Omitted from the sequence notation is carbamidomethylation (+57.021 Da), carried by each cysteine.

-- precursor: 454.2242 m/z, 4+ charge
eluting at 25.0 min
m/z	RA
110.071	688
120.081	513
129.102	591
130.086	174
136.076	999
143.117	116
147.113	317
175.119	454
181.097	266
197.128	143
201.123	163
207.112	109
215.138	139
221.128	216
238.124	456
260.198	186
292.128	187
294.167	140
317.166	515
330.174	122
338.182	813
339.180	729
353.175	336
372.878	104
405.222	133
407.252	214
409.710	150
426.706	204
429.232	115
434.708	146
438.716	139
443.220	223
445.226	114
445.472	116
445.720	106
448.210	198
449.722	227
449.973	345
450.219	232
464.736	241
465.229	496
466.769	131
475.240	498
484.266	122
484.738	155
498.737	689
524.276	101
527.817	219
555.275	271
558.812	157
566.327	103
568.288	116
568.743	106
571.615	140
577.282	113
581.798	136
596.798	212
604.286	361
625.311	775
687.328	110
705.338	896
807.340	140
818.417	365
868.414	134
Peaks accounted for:
y1 +R	175.12
y2 +Y	338.18
y3 +H	475.24
y3++	238.12
y4 +E	604.29
y6 +LT	818.42
y6++	409.71
y12+++	571.62
b3 +TFR	405.22
b4 +Y	568.29
b5 +H	705.34
b5++	353.18
b6 +Y	868.41
b6++	434.71
b7++ +Q	498.74
b8++ +L	555.28
y7-H2O++	464.74
y7-NH3++	465.23
b5-H2O	687.33
b9-H2O++	596.80
a2	221.13
prec-H2O++++	449.72
prec-NH3++++	449.97
internal LT-H2O	197.13
internal LT	215.14
internal YQ	292.13
imm. H	110.07
imm. F	120.08
imm. Y	136.08
Candidate peptides:
1. TFRYHYQLTEHYR, probability 0.99
Mods: none | Elemental formula: C84H116N24O22 | Calculated monoisotopic mass: 1812.8696 Da | Cleavages seen: 11 of 12 | Measured neutral mass: 1812.868 Da

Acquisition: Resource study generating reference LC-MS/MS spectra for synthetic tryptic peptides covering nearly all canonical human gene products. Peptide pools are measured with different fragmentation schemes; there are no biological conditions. Sample conditions: run type: standard. Which fragmentation method? HCD. Source: synthetic peptides.